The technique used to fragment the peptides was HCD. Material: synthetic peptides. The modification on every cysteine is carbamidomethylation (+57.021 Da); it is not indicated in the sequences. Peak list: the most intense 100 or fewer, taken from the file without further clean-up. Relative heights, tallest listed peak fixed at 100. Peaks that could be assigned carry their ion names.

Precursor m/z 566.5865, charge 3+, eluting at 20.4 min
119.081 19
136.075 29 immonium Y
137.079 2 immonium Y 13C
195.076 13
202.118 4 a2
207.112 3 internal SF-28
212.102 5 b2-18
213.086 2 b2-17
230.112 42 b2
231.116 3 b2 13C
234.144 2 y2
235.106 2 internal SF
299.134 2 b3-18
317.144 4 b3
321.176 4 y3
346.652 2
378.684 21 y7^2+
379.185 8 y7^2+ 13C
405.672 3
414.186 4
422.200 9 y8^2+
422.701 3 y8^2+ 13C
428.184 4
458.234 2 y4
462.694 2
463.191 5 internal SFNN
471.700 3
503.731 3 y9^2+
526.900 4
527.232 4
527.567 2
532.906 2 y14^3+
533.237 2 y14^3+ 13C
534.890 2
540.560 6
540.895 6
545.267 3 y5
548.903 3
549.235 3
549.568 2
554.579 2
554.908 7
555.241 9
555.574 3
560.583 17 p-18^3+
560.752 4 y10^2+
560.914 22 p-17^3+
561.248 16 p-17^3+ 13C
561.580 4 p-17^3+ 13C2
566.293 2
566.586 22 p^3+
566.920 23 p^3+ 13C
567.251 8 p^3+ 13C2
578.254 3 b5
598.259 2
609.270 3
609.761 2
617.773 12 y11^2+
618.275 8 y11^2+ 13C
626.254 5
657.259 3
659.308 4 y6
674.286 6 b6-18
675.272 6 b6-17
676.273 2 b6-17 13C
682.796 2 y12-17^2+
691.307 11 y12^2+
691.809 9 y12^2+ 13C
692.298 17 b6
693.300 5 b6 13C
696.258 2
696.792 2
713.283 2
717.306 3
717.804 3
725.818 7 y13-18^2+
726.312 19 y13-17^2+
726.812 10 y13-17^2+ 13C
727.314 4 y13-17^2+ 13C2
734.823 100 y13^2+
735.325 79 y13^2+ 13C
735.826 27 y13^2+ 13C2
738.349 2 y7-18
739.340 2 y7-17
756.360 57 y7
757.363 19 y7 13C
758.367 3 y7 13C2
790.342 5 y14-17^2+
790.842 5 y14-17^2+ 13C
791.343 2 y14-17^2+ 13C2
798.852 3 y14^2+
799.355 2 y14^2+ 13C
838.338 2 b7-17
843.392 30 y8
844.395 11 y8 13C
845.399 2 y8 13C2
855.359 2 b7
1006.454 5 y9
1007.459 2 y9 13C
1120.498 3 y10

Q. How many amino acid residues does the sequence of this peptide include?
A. 15 residues.

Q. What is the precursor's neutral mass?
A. The expression (m/z − 1.00728) × 3 evaluates to 1696.738 Da.

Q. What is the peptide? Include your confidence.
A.
* TQSFNNYSPNSHSSK: 99%